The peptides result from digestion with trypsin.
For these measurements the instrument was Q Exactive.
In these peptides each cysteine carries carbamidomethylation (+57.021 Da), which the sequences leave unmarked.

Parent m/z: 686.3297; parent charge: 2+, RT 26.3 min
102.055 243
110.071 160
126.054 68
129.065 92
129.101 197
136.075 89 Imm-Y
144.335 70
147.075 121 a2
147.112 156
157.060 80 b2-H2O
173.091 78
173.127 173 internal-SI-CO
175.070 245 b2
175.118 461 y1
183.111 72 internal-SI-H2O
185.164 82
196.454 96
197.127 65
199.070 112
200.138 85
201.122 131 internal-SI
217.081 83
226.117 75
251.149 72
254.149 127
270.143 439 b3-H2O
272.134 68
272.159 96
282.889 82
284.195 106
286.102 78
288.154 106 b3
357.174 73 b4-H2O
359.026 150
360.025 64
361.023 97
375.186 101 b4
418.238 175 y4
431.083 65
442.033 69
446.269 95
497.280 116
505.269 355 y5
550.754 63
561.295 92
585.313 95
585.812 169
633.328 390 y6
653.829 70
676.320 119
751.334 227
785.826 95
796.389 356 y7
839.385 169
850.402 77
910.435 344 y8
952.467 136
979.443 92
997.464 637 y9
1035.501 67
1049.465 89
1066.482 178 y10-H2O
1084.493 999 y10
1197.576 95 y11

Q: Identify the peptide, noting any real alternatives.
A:
1) SSISSNYQSGSVR (99%)

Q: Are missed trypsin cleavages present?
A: No missed cleavages.

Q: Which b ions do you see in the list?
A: b2, b3 and b4.